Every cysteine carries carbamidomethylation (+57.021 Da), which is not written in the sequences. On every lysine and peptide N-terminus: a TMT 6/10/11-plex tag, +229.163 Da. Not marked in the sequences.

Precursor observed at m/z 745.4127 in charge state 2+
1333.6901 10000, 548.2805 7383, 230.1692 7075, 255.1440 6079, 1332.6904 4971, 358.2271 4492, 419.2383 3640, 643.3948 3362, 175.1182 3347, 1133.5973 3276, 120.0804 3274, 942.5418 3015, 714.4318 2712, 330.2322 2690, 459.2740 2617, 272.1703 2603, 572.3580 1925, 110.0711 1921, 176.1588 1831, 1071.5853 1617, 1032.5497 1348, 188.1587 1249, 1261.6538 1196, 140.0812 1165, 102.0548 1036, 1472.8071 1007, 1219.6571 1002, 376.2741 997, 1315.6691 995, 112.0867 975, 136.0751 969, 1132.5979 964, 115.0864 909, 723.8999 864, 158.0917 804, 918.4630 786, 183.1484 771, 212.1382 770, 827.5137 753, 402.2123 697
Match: QTLAALDEFPR (confident, 99%)
Elemental formula: C64[13C]4H109N16[15N]O20 | Calculated monoisotopic mass: 1488.8139 Da | Mass error: -2.1 ppm | Intensity explained: 64% | Bonds covered: 10 of 10 | Protein: Protein MON2 homolog (NEMVEDRAFT_v1g175414, A7SXQ8) | Organism: Nematostella vectensis
Interpreted peaks:
mz,ion
102.05,imm E
112.09,imm R-NH3
120.08,imm F
158.09,y1-NH3
175.12,y1
230.17,cleaved tag
255.14,y2-NH3
272.17,y2
330.23,a1
358.23,b1
402.21,y3-NH3
419.24,y3
459.27,b2
548.28,y4
572.36,b3
643.39,b4
714.43,b5
827.51,b6
918.46,y8
942.54,b7
1071.59,b8
1132.60,y10

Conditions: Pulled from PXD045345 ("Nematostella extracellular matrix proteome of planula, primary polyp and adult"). The analysed material came from Nematostella vectensis. Recorded for this sample: material: decellularized mesoglea (extracellular matrix). Digested with trypsin. The instrument was Q Exactive.